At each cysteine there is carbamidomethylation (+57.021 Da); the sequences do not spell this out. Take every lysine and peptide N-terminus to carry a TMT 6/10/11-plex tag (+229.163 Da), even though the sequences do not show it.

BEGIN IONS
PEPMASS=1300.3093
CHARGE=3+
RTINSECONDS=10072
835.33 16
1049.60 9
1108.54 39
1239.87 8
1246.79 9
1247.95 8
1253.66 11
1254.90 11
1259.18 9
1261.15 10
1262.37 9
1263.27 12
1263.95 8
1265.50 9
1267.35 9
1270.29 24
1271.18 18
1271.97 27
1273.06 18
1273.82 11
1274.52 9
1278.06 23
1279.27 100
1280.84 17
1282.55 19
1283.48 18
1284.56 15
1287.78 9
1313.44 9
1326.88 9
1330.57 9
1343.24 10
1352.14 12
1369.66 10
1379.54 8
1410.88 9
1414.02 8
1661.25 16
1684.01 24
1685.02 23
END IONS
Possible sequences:
#1 FSDAGQPM[+15.9949]SFVLEFHFEPNEYFTNEVLTK with an M+1 precursor 0.35
Neutral mass: 3897.906 Da (M+1 peak)
Peak assignments:
1684.01  y12+
835.33  b6+
1313.44  b10+
1278.06  b20++
1685.02  y12+ 13C

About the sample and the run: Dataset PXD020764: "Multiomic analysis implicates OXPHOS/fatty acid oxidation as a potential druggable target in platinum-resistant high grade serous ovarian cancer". Sample: Homo sapiens. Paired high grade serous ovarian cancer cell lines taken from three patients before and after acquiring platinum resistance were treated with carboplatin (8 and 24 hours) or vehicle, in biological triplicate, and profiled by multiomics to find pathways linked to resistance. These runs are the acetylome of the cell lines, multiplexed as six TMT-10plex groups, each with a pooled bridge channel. Sample conditions: material: cells; health: high grade serous ovarian cancer; extract: acetyl-lysine peptide enrichment (acetylome); multiplexed conditions: cell line pairs (platinum-sensitive and resistant), carboplatin 8 h, 24 h or vehicle, plus bridge channel. The digesting enzyme was trypsin. Instrument = Orbitrap Fusion; fragmentation = CID. MS2 resolution: low (0.5 m/z tolerance).